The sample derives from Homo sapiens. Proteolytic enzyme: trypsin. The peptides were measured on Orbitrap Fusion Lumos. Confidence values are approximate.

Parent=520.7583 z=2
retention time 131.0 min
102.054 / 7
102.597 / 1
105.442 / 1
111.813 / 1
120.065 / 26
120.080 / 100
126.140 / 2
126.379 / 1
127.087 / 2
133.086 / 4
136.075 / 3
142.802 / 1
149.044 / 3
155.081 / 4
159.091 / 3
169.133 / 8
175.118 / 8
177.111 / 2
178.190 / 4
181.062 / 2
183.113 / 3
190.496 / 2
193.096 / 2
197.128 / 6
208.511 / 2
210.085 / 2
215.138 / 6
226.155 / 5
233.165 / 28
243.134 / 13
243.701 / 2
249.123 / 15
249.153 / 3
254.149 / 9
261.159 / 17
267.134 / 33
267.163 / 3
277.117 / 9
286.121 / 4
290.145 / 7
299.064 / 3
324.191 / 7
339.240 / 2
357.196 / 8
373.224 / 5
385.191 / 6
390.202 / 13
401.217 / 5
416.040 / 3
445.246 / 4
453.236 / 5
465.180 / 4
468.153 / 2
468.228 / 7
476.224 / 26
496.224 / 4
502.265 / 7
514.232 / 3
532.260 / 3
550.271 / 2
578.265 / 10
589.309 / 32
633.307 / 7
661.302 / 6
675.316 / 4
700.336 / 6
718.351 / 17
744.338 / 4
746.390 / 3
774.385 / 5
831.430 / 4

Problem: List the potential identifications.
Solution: IFEMGPVFT (confident)

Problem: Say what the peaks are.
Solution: 120.080 -> Imm-F; 267.134 -> y2; 233.165 -> a2; 120.065 -> y1; 261.159 -> b2; 249.123 -> y2-18; 390.202 -> b3; 578.265 -> b5; 254.149 -> int(GPV); 277.117 -> int(FE); 169.133 -> int(PV-28); 102.054 -> y1-18; 502.265 -> y5-18; 633.307 -> y6-18; 385.191 -> int(MGPV); 197.128 -> int(PV); 401.217 -> int(GPVF); 774.385 -> b7; 155.081 -> int(GP); 675.316 -> b6; 465.180 -> int(FEMG); 445.246 -> y4-18; 286.121 -> int(MGP); 746.390 -> a7; 550.271 -> a5; 127.087 -> int(GP-28)

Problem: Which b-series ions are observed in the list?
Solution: b2, b3, b5, b6 and b7.

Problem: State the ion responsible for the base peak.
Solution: The annotation at m/z 120.080 is Imm-F, which stands for the immonium ion of phenylalanine.